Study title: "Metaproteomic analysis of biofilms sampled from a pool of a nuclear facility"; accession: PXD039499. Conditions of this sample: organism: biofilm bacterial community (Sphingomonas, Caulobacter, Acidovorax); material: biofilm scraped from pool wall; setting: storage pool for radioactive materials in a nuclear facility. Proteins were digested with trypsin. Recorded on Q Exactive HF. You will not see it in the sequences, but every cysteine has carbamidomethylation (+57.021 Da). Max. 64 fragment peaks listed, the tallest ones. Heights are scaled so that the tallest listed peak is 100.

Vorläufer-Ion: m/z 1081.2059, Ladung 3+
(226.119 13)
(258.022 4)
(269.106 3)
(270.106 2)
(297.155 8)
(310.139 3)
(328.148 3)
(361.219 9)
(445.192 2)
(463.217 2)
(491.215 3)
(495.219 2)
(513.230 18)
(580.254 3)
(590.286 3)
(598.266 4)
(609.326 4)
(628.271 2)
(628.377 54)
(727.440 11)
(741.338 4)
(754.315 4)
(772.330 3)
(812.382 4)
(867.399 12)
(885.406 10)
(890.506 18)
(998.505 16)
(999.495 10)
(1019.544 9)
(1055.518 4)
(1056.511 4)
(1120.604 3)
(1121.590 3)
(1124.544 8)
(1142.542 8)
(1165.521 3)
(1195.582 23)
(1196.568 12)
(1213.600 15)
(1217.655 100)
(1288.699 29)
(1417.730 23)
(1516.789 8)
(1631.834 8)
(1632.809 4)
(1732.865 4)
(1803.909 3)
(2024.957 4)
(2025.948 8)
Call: MHETVSSLLGSAPQATDVEAPTEYVPAVSVR (0.99)
Chemical formula: C140H225N37O49S
Calculated monoisotopic mass: 3240.5973 Da
Precursor mass error: -0.4 ppm
Cleavages seen: 21 of 30
Observed mass: 3240.596 Da
Residues the ladder does not order: M1-H2, E3-V5, P13-Q14, P26-V28, S29-R31
Explained peaks: 226.119 [internal PQ] | 269.106 [b2] | 297.155 [internal APQ] | 310.139 [internal PTE-H2O] | 328.148 [internal PTE] | 361.219 [y3] | 445.192 [internal TDVE] | 491.215 [internal PTEY] | 513.230 [internal PQATD] | 580.254 [b5-H2O] | 590.286 [internal PTEYV] | 598.266 [b5] | 609.326 [y11 2+] | 628.377 [y6] | 727.440 [y7] | 754.315 [b7-H2O] | 772.330 [b7] | 867.399 [b8-H2O] | 885.406 [b8] | 890.506 [y8] | 998.505 [b9] | 1019.544 [y9] | 1055.518 [b10] | 1120.604 [y10] | 1124.544 [b11-H2O] | 1142.542 [b11] | 1195.582 [b12-H2O] | 1213.600 [b12] | 1217.655 [y11] | 1288.699 [y12] | 1417.730 [y13] | 1516.789 [y14] | 1631.834 [y15] | 1732.865 [y16] | 1803.909 [y17] | 2024.957 [b20] | 2025.948 [b20 M+1]